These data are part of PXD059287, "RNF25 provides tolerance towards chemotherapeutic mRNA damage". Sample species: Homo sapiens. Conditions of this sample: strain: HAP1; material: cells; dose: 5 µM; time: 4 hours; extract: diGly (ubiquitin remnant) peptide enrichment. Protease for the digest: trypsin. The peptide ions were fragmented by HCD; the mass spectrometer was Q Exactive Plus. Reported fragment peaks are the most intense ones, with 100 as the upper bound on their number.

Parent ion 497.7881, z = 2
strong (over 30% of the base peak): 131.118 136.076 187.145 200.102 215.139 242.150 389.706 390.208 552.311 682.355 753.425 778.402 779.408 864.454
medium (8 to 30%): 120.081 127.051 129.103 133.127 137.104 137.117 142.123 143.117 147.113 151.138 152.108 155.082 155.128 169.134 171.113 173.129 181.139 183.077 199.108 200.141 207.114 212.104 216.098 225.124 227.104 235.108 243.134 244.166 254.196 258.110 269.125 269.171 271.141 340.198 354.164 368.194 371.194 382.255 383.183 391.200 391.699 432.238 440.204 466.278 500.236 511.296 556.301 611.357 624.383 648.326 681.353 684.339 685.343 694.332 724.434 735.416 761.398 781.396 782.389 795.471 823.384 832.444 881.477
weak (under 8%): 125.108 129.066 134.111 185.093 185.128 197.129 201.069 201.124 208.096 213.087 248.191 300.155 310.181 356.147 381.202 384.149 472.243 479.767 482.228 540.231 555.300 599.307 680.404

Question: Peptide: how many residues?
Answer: The peptide is 9 residues long.

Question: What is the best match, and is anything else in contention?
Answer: LQELEGAVK(+8.01) (99%)

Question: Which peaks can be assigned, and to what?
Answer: 137.117 [y1-H2O], 155.128 [y1], 225.124 [b2-NH3], 242.150 [b2], 254.196 [y2], 354.164 [b3-NH3], 371.194 [b3], 382.255 [y4], 432.238 [y8-H2O^2], 511.296 [y5], 624.383 [y6], 735.416 [y7-H2O], 753.425 [y7], 864.454 [y8-NH3], 881.477 [y8]